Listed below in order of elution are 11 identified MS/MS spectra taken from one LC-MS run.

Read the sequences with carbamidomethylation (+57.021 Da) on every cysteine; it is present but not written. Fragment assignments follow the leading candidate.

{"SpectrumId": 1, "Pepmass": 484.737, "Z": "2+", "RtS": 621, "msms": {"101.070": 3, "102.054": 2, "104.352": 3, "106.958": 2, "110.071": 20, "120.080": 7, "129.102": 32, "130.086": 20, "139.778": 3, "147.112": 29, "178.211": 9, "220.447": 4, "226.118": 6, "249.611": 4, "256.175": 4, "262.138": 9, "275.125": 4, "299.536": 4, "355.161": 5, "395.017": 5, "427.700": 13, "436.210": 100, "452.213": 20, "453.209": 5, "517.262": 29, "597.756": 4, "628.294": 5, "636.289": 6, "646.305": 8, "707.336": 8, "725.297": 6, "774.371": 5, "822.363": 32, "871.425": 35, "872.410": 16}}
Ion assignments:
147.112: y(1) +K
262.138: y(2) +D
517.262: y(5) +PSA
646.305: y(6) +E
774.371: y(7) +Q
871.425: y(8) +P
436.210: y(8)++
452.213: b(4)
636.289: b(6) +PS
707.336: b(7) +A
822.363: b(8) +D
129.102: y(1)-H2O
130.086: y(1)-NH3
628.294: y(6)-H2O
427.700: y(8)-NH3++
226.118: internal PQ
355.161: internal PQE
101.070: imm Q
102.054: imm E
453.209: b(4) 13C
Assignment: PPQEPSADK
Assignment confidence: secure
Modified residues: none
Molecular formula: C41H65N11O16
Backbone bonds with an ion: 7 of 8

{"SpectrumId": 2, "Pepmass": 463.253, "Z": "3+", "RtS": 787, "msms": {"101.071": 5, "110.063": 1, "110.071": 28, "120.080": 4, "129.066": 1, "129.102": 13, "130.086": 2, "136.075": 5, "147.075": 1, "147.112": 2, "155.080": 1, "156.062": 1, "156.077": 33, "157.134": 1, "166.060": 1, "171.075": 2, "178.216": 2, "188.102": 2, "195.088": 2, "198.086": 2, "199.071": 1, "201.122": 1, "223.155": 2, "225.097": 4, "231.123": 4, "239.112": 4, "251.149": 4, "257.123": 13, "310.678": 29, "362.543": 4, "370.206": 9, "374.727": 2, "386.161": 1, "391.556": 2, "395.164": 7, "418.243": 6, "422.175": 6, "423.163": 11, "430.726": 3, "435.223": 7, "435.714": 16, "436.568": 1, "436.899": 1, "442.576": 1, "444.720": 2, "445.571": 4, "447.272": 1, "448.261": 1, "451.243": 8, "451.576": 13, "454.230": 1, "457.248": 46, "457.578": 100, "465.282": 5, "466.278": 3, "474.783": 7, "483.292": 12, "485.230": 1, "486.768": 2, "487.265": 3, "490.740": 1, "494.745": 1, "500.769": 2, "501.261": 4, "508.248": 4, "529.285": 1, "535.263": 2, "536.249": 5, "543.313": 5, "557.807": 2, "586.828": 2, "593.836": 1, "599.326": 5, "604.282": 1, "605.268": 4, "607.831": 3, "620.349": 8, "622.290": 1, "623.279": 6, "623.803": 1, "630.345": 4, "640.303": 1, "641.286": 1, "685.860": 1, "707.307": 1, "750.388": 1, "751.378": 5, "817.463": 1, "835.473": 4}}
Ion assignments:
156.077: y(1) +H
257.123: y(2) +T
129.066: y(2)++
370.206: y(3) +L
483.292: y(4) +L
620.349: y(5) +H
310.678: y(5)++
374.727: y(6)++ +K
835.473: y(7) +S
418.243: y(7)++
474.783: y(8)++ +L
543.313: y(9)++ +H
362.543: y(9)+++
586.828: y(10)++ +S
391.556: y(10)+++
630.345: y(11)++ +S
640.303: b(6)
239.112: y(2)-H2O
465.282: y(4)-H2O
817.463: y(7)-H2O
198.086: b(2)-H2O
199.071: b(2)-NH3
422.175: b(4)-H2O
423.163: b(4)-NH3
535.263: b(5)-H2O
536.249: b(5)-NH3
622.290: b(6)-H2O
623.279: b(6)-NH3
750.388: b(7)-H2O
751.378: b(7)-NH3
444.720: b(8)-NH3++
500.769: b(9)-H2O++
501.261: b(9)-NH3++
557.807: b(10)-NH3++
607.831: b(11)-H2O++
101.071: a(1)
188.102: a(2)
457.248: prec-H2O+++
457.578: prec-NH3+++
201.122: internal LS
223.155: internal HL-CO
225.097: internal SH
251.149: internal HL
466.278: internal HLSK
110.071: imm H
Assignment: QSSHLSKHLLTH
Assignment confidence: secure
Modified residues: none
Molecular formula: C60H98N20O18
Backbone bonds with an ion: 11 of 11

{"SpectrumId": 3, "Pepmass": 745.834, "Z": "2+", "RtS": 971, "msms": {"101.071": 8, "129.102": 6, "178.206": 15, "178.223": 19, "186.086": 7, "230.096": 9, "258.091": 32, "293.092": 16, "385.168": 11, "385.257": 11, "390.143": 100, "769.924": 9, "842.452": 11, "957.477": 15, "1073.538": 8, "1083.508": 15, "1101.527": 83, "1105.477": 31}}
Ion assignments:
293.092: y(2) +CN
390.143: y(3) +P
1105.477: y(11)
842.452: b(9)
957.477: b(10) +D
1101.527: b(12) +GS
1083.508: b(12)-H2O
1073.538: a(12)
230.096: internal PC-CO
258.091: internal PC
101.071: imm Q
Assignment: GSQLSARAADGSPCN
Assignment confidence: probable
Modified residues: only the fixed ones
Molecular formula: C57H95N21O24S
Backbone bonds with an ion: 5 of 14

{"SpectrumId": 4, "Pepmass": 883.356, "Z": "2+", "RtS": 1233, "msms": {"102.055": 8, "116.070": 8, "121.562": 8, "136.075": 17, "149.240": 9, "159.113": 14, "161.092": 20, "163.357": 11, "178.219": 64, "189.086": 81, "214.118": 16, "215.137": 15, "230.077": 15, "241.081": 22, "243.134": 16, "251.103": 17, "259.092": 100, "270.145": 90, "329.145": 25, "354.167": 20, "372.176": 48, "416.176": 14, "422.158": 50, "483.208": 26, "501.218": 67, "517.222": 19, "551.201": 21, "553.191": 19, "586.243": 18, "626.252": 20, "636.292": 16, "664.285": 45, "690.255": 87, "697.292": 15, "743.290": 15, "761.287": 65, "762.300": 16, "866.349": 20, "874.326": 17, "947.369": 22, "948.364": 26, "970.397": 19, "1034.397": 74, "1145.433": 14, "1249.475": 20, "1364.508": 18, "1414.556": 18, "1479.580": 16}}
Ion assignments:
553.191: y(5)
690.255: y(6) +H
761.287: y(7) +A
947.369: y(8) +W
1034.397: y(9) +S
1249.475: y(11) +SQ
1364.508: y(12) +D
189.086: b(2) +TS
517.222: b(5) +VND
664.285: b(12)++
626.252: y(6)-CH4SO
697.292: y(7)-CH4SO
970.397: y(9)-CH4SO
1145.433: y(10)-NH3
1414.556: y(13)-CH4SO
270.145: b(3)-H2O
586.243: b(6)-H2O
161.092: a(2)
214.118: internal VN
230.077: internal ND
329.145: internal VND
416.176: internal SVND
102.055: imm E
762.300: y(7) 13C
948.364: y(8) 13C
Assignment: TSVNDSQSWAHNM[+15.9949]GSE
Assignment confidence: secure
Modified residues: oxidation on M13
Molecular formula: C70H104N22O30S
Backbone bonds with an ion: 9 of 15

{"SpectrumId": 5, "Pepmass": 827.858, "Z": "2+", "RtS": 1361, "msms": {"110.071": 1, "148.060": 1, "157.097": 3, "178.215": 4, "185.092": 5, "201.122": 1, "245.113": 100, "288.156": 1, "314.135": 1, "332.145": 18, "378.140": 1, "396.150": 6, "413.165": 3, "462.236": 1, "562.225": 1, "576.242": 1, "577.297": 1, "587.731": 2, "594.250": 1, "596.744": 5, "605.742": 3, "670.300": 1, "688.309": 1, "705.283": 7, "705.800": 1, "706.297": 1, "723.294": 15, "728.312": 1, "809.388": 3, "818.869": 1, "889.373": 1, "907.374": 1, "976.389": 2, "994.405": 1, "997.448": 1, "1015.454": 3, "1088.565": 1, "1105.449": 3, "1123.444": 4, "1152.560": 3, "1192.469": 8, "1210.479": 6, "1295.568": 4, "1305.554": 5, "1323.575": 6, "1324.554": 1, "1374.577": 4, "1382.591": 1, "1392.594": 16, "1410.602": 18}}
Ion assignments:
148.060: y(1) +E
245.113: y(2) +P
332.145: y(3) +S
396.150: b(3) +EEH
594.250: b(5) +PT
723.294: b(6) +E
907.374: b(8) +PS
994.405: b(9) +S
1123.444: b(10) +E
562.225: b(10)++
1210.479: b(11) +S
605.742: b(11)++
1323.575: b(12) +L
1410.602: b(13) +S
705.800: b(13)++
314.135: y(3)-H2O
378.140: b(3)-H2O
576.242: b(5)-H2O
705.283: b(6)-H2O
889.373: b(8)-H2O
976.389: b(9)-H2O
1105.449: b(10)-H2O
1192.469: b(11)-H2O
596.744: b(11)-H2O++
1305.554: b(12)-H2O
1392.594: b(13)-H2O
1295.568: a(12)
1382.591: a(13)
157.097: internal PS-CO
185.092: internal PS
201.122: internal SL
288.156: internal SLS
110.071: imm H
706.297: b(13)++ 13C
Assignment: EEHPTEPSSESLSPE
Assignment confidence: secure
Modified residues: none
Molecular formula: C68H103N17O31
Backbone bonds with an ion: 10 of 14

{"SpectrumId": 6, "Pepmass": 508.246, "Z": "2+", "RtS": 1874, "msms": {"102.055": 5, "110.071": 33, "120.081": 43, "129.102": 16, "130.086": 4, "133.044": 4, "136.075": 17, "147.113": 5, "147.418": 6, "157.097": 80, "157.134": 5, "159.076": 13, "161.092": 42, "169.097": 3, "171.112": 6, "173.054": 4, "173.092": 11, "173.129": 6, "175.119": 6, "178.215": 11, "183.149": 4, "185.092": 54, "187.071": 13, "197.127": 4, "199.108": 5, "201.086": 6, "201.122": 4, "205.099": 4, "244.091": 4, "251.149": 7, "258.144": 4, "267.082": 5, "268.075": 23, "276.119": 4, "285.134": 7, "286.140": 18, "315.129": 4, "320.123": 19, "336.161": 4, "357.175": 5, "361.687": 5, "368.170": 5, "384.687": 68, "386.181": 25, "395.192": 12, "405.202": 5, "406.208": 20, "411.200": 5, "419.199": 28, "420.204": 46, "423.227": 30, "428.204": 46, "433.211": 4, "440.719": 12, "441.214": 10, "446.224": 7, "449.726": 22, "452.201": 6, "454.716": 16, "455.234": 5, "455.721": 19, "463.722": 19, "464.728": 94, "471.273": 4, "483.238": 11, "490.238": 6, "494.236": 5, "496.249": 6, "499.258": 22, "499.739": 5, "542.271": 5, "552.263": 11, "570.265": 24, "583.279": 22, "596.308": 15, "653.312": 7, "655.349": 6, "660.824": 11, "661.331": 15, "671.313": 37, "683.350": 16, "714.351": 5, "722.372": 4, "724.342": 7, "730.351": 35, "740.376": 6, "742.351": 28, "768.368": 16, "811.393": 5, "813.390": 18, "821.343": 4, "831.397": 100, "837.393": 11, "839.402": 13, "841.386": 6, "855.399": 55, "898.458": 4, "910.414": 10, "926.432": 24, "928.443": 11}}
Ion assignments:
161.092: y(2) +AA
276.119: y(3) +D
446.224: y(5) +LG
583.279: y(6) +H
730.351: y(7) +F
831.397: y(8) +T
928.443: y(9) +P
464.728: y(9)++
185.092: b(2) +SP
286.140: b(3) +T
433.211: b(4) +F
570.265: b(5) +H
683.350: b(6) +L
740.376: b(7) +G
855.399: b(8) +D
428.204: b(8)++
926.432: b(9) +A
463.722: b(9)++
315.129: y(4)-H2O
813.390: y(8)-H2O
455.721: y(9)-H2O++
361.687: b(7)-H2O++
837.393: b(8)-H2O
419.199: b(8)-H2O++
454.716: b(9)-H2O++
157.097: a(2)
258.144: a(3)
542.271: a(5)
655.349: a(6)
159.076: internal DA-CO
171.112: internal LG
173.054: internal GD
187.071: internal DA
199.108: internal PT
244.091: internal GDA
251.149: internal HL
285.134: internal FH
357.175: internal LGDA
368.170: internal TFH-H2O
386.181: internal TFH
455.234: internal FHLG
483.238: internal PTFH
110.071: imm H
120.081: imm F
Assignment: SPTFHLGDAA
Assignment confidence: secure
Modified residues: none
Molecular formula: C45H66N12O15
Backbone bonds with an ion: 9 of 9

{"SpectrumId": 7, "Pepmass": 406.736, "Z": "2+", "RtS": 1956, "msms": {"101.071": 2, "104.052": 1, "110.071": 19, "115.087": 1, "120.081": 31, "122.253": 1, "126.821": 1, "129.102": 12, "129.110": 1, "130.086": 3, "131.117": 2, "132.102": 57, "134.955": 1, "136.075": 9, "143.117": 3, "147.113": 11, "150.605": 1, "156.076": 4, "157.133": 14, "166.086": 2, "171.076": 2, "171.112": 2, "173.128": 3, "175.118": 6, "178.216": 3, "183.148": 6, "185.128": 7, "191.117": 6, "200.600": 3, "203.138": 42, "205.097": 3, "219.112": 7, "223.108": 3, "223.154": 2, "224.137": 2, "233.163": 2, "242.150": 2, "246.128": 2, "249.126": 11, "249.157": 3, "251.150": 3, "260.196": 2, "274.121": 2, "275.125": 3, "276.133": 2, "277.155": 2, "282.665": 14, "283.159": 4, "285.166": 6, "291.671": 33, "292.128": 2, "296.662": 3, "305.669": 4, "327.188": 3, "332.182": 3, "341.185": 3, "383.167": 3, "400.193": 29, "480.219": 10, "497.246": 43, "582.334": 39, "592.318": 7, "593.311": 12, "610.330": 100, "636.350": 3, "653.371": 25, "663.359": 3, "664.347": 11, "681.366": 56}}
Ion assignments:
132.102: y(1) +L
203.138: y(2) +A
285.166: b(2) +QR
400.193: b(3) +D
497.246: b(4) +P
249.126: b(4)++
610.330: b(5) +L
305.669: b(5)++
681.366: b(6) +A
341.185: b(6)++
185.128: y(2)-H2O
383.167: b(3)-NH3
480.219: b(4)-NH3
592.318: b(5)-H2O
296.662: b(5)-H2O++
663.359: b(6)-H2O
332.182: b(6)-H2O++
101.071: a(1)
582.334: a(5)
653.371: a(6)
129.110: imm R
Assignment: QRDPLAL
Assignment confidence: secure
Modified residues: none
Molecular formula: C35H61N11O11
Backbone bonds with an ion: 5 of 6

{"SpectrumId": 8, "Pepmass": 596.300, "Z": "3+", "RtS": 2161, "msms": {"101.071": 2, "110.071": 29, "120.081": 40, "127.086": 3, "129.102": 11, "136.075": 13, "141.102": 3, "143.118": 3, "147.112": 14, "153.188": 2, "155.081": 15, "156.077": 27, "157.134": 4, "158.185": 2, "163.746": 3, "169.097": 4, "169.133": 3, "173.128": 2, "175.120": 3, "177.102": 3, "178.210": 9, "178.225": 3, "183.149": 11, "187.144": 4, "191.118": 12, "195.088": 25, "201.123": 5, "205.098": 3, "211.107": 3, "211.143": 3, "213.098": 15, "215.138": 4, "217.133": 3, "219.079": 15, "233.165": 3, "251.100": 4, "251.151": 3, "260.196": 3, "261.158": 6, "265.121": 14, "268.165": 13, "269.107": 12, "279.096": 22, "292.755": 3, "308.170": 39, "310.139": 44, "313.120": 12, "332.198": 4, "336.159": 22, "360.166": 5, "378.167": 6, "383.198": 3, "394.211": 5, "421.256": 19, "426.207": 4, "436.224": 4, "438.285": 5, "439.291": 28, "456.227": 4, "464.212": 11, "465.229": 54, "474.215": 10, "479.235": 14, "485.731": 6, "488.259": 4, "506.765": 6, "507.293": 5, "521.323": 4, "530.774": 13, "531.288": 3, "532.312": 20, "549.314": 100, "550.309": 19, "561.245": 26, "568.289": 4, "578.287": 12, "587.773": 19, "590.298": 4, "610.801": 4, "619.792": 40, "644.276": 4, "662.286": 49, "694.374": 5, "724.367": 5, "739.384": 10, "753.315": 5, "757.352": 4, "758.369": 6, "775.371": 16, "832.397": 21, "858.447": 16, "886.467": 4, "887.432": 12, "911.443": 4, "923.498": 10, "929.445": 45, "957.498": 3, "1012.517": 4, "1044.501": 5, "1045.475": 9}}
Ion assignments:
156.077: y(1) +H
213.098: y(2) +G
360.166: y(3) +F
474.215: y(4) +N
561.245: y(5) +S
662.286: y(6) +T
775.371: y(7) +L
832.397: y(8) +G
929.445: y(9) +P
465.229: y(9)++
619.792: y(12)++ +PPD
195.088: b(2) +GH
308.170: b(3) +L
421.256: b(4) +L
549.314: b(5) +Q
858.447: b(8) +PPD
1012.517: b(10) +PG
506.765: b(10)++
644.276: y(6)-H2O
757.352: y(7)-H2O
911.443: y(9)-H2O
456.227: y(9)-H2O++
521.323: a(5)
590.298: prec-H2O+++
127.086: internal PG-CO
155.081: internal PG
177.102: internal FG-CO
187.144: internal LT-CO
205.098: internal FG
215.138: internal LT
251.151: internal HL
268.165: internal PGL
310.139: internal PPD
383.198: internal DPGL
464.212: internal PPDPG
101.071: imm Q
110.071: imm H
120.081: imm F
550.309: b(5) 13C
Assignment: GHLLQPPDPGLTSNFGH
Assignment confidence: secure
Modified residues: none
Molecular formula: C80H119N23O24
Backbone bonds with an ion: 13 of 16

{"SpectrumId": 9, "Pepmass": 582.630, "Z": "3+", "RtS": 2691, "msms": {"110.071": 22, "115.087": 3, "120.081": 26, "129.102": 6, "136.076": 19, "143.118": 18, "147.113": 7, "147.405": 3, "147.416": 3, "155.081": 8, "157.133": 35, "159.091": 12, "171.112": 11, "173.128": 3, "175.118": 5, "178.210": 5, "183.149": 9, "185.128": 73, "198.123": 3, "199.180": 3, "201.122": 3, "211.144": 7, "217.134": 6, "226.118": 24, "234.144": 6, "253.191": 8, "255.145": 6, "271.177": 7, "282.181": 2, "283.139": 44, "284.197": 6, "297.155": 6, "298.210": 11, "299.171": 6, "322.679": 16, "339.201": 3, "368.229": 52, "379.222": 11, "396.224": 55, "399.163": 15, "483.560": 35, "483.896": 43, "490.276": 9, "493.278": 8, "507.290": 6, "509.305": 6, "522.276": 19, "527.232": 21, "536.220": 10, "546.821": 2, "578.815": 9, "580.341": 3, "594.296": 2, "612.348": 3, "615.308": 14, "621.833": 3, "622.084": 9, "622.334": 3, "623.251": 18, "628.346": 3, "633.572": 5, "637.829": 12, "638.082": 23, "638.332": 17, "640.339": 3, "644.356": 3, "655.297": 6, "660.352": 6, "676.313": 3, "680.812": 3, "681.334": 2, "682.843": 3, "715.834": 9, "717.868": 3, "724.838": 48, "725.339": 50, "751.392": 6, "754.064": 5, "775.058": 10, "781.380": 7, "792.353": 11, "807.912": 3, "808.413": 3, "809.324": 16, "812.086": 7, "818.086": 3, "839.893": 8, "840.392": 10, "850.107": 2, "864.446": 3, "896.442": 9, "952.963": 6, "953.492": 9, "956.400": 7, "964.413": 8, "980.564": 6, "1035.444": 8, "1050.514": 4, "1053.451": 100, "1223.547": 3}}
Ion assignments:
399.163: y(4)
536.220: y(5) +H
623.251: y(6) +S
809.324: y(7) +W
956.400: y(8) +F
1053.451: y(9) +P
527.232: y(9)++
1223.547: y(11) +GI
676.313: y(13)++ +GA
724.838: y(14)++ +P
483.560: y(14)+++
781.380: y(15)++ +L
185.128: b(2) +LA
298.210: b(3) +L
580.341: b(7)
1035.444: y(9)-H2O
715.834: y(14)-H2O++
157.133: a(2)
226.118: internal PGA
282.181: internal ALP
283.139: internal PGAG
299.171: internal GAGI
339.201: internal ALPG
396.224: internal PGAGI
493.278: internal PGAGIP
655.297: internal PFWSH
792.353: internal PFWSHH
110.071: imm H
120.081: imm F
159.091: imm W
483.896: y(14)+++ 13C
725.339: y(14)++ 13C
Assignment: LALPGAGIPFWSHHGDA
Assignment confidence: secure
Modified residues: none
Molecular formula: C82H116N22O21
Backbone bonds with an ion: 11 of 16

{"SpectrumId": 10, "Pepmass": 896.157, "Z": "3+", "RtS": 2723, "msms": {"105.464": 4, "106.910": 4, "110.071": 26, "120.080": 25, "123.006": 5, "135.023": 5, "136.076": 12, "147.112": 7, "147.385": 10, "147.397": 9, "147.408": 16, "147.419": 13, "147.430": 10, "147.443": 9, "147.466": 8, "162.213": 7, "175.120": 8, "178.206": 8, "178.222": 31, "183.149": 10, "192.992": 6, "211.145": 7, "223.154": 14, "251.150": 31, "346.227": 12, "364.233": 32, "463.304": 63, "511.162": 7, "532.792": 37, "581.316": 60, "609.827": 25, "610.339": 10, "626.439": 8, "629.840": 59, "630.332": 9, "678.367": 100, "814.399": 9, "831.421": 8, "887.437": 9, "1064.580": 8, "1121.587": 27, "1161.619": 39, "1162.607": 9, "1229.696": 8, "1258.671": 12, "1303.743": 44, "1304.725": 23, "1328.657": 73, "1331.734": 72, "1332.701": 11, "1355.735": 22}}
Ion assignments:
175.120: y(1) +R
1064.580: y(9)
532.792: y(9)++
1161.619: y(10) +P
581.316: y(10)++
1258.671: y(11) +P
629.840: y(11)++
1355.735: y(12) +P
678.367: y(12)++
814.399: b(7)
1121.587: b(10) +PPL
609.827: b(11)++ +P
1331.734: b(12) +I
1303.743: a(12)
183.149: internal PL-CO
211.145: internal PL
610.339: b(11)++ 13C
630.332: y(11)++ 13C
1162.607: y(10) 13C
1304.725: a(12) 13C
Assignment: LNERAETPPLPIPPPPPDIQPLER
Assignment confidence: probable
Modified residues: none
Molecular formula: C122H196N32O36
Backbone bonds with an ion: 8 of 23

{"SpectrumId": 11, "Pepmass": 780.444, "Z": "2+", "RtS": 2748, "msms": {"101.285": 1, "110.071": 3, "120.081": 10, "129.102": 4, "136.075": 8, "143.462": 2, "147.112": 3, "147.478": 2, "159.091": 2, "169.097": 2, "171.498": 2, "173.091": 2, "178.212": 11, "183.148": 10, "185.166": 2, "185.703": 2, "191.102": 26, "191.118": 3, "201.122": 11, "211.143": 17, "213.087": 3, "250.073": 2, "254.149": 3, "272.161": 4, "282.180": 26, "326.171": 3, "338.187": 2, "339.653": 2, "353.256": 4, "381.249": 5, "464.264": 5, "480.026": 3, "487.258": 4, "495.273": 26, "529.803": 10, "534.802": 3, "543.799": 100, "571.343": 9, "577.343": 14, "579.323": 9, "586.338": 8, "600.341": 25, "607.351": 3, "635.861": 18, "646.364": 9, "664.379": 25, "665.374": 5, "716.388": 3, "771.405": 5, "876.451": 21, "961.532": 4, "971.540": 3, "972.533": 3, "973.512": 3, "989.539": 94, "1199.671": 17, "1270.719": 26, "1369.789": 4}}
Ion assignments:
191.102: y(2) +TA
571.343: y(6)
464.264: b(4)
577.343: b(5) +L
664.379: b(6) +S
876.451: b(8) +PD
989.539: b(9) +L
495.273: b(9)++
543.799: b(10)++ +P
1199.671: b(11) +L
600.341: b(11)++
1270.719: b(12) +A
635.861: b(12)++
1369.789: b(13) +V
173.091: y(2)-H2O
272.161: y(3)-H2O
646.364: b(6)-H2O
971.540: b(9)-H2O
534.802: b(10)-H2O++
185.166: a(2)
961.532: a(9)
183.148: internal LP-CO
201.122: internal LS
211.143: internal LP
213.087: internal PD
282.180: internal PLA
326.171: internal PDL
338.187: internal HLS
381.249: internal PLAV
607.351: internal PDLPLA
110.071: imm H
665.374: b(6) 13C
972.533: b(9)-H2O 13C
Assignment: VLNHLSPDLPLAVTA
Assignment confidence: secure
Modified residues: none
Molecular formula: C71H118N18O21
Backbone bonds with an ion: 9 of 14

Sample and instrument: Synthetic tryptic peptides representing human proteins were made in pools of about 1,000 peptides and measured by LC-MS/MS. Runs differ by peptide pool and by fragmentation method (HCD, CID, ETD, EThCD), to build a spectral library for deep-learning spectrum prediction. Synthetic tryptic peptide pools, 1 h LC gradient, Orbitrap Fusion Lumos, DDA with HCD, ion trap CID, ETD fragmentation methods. Sample conditions: run type: standard; material: synthetic tryptic peptide pool. The technique used to fragment the peptides was HCD. Source: synthetic peptides.